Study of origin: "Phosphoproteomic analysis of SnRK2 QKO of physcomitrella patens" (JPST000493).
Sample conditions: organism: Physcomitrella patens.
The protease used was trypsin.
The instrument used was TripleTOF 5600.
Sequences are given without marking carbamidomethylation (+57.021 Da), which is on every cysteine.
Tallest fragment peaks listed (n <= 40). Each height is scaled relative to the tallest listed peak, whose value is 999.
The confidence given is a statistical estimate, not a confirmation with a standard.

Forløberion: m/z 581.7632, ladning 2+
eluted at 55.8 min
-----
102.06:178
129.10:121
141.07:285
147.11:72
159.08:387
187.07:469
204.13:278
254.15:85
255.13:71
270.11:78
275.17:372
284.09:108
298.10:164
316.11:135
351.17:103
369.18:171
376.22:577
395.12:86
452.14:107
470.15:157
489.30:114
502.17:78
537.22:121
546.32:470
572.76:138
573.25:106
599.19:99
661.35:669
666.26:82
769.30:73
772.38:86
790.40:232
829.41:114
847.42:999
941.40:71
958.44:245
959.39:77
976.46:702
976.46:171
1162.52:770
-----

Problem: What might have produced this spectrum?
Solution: GEEGEDGLTAGK (99%)

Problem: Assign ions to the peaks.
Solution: 102.06 [immonium E]; 129.10 [y1-H2O+]; 147.11 [y1+]; 159.08 [a2+]; 187.07 [b2+]; 204.13 [y2+]; 275.17 [y3+]; 298.10 [b3-H2O+]; 316.11 [b3+]; 376.22 [y4+]; 489.30 [y5+]; 502.17 [b5+]; 546.32 [y6+]; 572.76 [precursor-H2O++]; 573.25 [precursor-NH3++]; 599.19 [b6-H2O+]; 661.35 [y7+]; 769.30 [b8-H2O+]; 772.38 [y8-H2O+]; 790.40 [y8+]; 829.41 [y9-H2O+]; 847.42 [y9+]; 941.40 [b10-H2O+]; 958.44 [y10-H2O+]; 959.39 [b10+]; 976.46 [y10+]; 1162.52 [precursor+]

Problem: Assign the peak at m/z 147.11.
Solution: m/z 147.11 is y1+: the last residue (K), charge 1+.

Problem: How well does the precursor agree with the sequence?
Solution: Theoretical m/z = 581.7648, thus error = -2.7 ppm.

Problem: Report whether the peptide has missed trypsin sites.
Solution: There are none.

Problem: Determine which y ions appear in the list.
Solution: y1, y2, y3, y4, y5, y6, y7, y8, y9 and y10.